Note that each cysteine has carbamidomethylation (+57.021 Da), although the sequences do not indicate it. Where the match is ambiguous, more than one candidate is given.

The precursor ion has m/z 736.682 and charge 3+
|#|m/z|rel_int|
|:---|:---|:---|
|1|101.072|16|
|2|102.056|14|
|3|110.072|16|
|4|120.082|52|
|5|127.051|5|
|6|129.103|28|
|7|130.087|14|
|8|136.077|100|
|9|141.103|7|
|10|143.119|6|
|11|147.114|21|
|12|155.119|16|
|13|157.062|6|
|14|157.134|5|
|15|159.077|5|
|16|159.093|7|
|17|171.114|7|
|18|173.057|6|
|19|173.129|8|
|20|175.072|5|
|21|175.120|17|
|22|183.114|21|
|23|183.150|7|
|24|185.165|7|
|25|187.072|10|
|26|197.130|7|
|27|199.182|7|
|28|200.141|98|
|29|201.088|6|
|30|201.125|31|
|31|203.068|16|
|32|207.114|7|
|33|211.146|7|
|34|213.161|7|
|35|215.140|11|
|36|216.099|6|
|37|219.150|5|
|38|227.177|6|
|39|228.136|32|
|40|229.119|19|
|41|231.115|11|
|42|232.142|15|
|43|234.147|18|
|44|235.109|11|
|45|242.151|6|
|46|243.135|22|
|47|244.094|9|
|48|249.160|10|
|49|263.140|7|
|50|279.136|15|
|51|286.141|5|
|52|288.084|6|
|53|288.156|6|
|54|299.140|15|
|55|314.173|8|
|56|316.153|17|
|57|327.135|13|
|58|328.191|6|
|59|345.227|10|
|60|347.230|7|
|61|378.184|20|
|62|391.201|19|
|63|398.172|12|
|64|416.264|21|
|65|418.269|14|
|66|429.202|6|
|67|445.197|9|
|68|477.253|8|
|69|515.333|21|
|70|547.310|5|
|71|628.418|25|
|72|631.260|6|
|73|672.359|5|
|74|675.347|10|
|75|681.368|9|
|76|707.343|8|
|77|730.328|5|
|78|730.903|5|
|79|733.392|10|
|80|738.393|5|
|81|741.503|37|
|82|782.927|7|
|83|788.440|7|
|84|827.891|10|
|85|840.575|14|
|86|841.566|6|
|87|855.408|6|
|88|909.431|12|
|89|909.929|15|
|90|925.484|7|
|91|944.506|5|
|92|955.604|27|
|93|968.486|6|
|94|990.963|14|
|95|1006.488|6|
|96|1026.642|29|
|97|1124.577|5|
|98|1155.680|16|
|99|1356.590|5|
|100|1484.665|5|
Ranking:
  NLYYAVQDNVDALCEALSK + a sodium ion in place of a proton (+21.982 Da) (site open) (prob. 90%)
Organism: Candida albicans
Peak annotations: 147.114 = y1, 234.147 = y2, 347.230 = y3, 418.269 = y4, 547.310 = y5, 707.343 = y6, 1484.665 = y13, 827.891 = y15(2+), 909.431 = y16(2+), 990.963 = y17(2+), 228.136 = b2, 391.201 = b3, 129.103 = y1-H2O, 130.087 = y1-NH3, 201.125 = y4-NH3(2+), 200.141 = a2, 314.173 = internal EAL, 398.172 = internal YYA, 101.072 = imm(Q), 102.056 = imm(E), 136.077 = imm(Y), 909.929 = y16(2+) iso1

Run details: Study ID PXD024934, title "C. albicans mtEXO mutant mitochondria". The material is from Candida albicans. The sample: material: isolated mitochondria; extract: FASP trypsin digest. The protease here was trypsin. Acquisition: HCD on LTQ Orbitrap Elite.